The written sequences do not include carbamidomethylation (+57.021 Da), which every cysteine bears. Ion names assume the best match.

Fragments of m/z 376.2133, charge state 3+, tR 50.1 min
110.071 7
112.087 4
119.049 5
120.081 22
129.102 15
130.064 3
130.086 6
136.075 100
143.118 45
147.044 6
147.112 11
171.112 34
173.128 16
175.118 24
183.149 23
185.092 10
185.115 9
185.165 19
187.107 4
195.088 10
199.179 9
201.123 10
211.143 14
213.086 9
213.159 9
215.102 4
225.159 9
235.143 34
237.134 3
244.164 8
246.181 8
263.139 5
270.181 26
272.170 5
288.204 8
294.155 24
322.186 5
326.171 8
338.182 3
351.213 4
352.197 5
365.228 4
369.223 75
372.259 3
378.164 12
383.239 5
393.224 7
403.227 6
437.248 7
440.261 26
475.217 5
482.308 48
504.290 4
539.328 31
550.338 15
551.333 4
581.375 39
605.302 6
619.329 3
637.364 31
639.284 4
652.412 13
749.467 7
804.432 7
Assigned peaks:
| m/z | ion |
|---|---|
| 147.112 | y1 |
| 246.181 | y2 |
| 383.239 | y3 |
| 440.261 | y4 |
| 539.328 | y5 |
| 652.412 | y6 |
| 749.467 | y7 |
| 263.139 | b2 |
| 378.164 | b3 |
| 475.217 | b4 |
| 129.102 | y1-H2O |
| 130.086 | y1-NH3 |
| 365.228 | y3-H2O |
| 235.143 | a2 |
| 294.155 | internal VGH |
| 326.171 | internal DPL |
| 393.224 | internal VGHV |
| 504.290 | internal PLVGH |
| 110.071 | imm(H) |
| 136.075 | imm(Y) |
Potential peptides:
1. YVDPLVGHVK - confident
Precursor error: -0.2 ppm | Intensity explained: 35% | Organism: Marchantia polymorpha
Probably mixed in: GLVLPPR, charge 2, m/z 376.24; its peaks: b2 171.112, y1 175.118, b3 270.181, y2 272.170, y3 369.223, y4 482.308, y5 581.375

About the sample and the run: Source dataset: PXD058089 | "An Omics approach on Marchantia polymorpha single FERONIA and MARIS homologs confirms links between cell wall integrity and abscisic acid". In terms of species, the sample is from Marchantia polymorpha. Recorded for this sample: run type: fraction series; material: thallus with rhizoids; pooled conditions: Tak-1, Tak-2, Mpfer-1, Mpmri-1; extract: strong cation exchange fractionation; fraction: SCX fraction 8. The proteins had been digested by trypsin. Acquisition details: instrument Q Exactive Plus, fragmentation HCD.